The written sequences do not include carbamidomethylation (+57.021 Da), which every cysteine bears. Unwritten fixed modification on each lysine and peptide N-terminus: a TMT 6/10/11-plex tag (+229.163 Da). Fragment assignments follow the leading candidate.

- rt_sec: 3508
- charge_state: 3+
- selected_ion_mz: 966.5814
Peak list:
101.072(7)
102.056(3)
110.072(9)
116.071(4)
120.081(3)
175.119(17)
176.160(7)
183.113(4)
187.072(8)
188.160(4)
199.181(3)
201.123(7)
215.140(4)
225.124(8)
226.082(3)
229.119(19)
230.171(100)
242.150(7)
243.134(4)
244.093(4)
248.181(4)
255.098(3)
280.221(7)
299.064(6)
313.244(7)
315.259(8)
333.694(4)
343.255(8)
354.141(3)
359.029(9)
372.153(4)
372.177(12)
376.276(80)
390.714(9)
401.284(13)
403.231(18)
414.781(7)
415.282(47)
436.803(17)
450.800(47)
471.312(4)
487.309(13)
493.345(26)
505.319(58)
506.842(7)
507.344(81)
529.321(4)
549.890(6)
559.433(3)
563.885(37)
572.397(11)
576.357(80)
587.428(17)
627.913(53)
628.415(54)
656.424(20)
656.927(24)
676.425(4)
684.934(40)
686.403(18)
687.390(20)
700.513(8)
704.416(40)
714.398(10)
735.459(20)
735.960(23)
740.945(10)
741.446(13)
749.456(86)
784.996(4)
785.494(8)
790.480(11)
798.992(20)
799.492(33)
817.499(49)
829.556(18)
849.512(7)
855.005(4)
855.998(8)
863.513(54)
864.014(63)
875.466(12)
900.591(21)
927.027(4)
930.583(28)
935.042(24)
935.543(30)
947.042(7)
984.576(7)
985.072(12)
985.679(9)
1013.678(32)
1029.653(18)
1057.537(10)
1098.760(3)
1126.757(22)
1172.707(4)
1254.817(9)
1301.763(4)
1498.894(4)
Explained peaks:
y(1): 376.28
y(2): 505.32
y(3): 576.36
y(4): 704.42
y(5): 817.50
y(6): 930.58
y(7): 1029.65
y(8): 1172.71
y(9): 1301.76
b(1): 587.43
b(2): 700.51
b(3): 829.56
b(3)²⁺: 415.28
b(4): 900.59
b(4)²⁺: 450.80
b(5): 1013.68
b(5)²⁺: 507.34
b(6): 1126.76
b(6)²⁺: 563.89
b(7): 1254.82
b(7)²⁺: 627.91
b(8)²⁺: 656.42
b(9)²⁺: 684.93
b(10)²⁺: 749.46
b(11)²⁺: 798.99
b(12)²⁺: 863.51
b(13)²⁺: 935.04
b(14)²⁺: 984.58
y(2)-H2O: 487.31
y(4)-H2O: 686.40
y(4)-NH3: 687.39
y(5)-H2O: 799.49
b(9)-NH3²⁺: 676.43
b(10)-NH3²⁺: 740.95
b(11)-NH3²⁺: 790.48
b(12)-NH3²⁺: 855.01
a(1): 559.43
a(5): 985.68
a(6): 1098.76
GE internal: 187.07
EV-CO internal: 201.12
LE-CO internal: 215.14
LE-H2O internal: 225.12
GGE-H2O internal: 226.08
EV internal: 229.12
LQ internal: 242.15
LE internal: 243.13
GGE internal: 244.09
QGGE internal: 372.15
VEE(+14.02) internal: 372.18
immonium Q: 101.07
immonium E: 102.06
cleaved tag: 230.17
b(7)²⁺+i: 628.42
b(8)²⁺+i: 656.93
b(10)-NH3²⁺+i: 741.45
b(12)²⁺+i: 864.01
b(13)²⁺+i: 935.54
b(14)²⁺+i: 985.07
Suggested sequence: KLEALLQGGEVEE(+14.02)VILQAEK
ID confidence: good, 90%
Mods: methylation on E13
Formula: C122[13C]12H228N27[15N]3O39
Share of listed intensity explained: 81%
Backbone bonds with an ion: 19 of 19
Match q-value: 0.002
Protein match: NADH dehydrogenase [ubiquinone] 1 alpha subcomplex subunit 5 (Ndufa5, Q9CPP6)
Location: 67-86
Protein's organism: Mus musculus
Observed mass: 2896.722 Da
Residues whose order the peaks leave open: none

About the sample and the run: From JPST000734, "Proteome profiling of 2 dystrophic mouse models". The sample was obtained from Mus musculus. Enzyme: trypsin. Instrument = Q Exactive; fragmentation = HCD.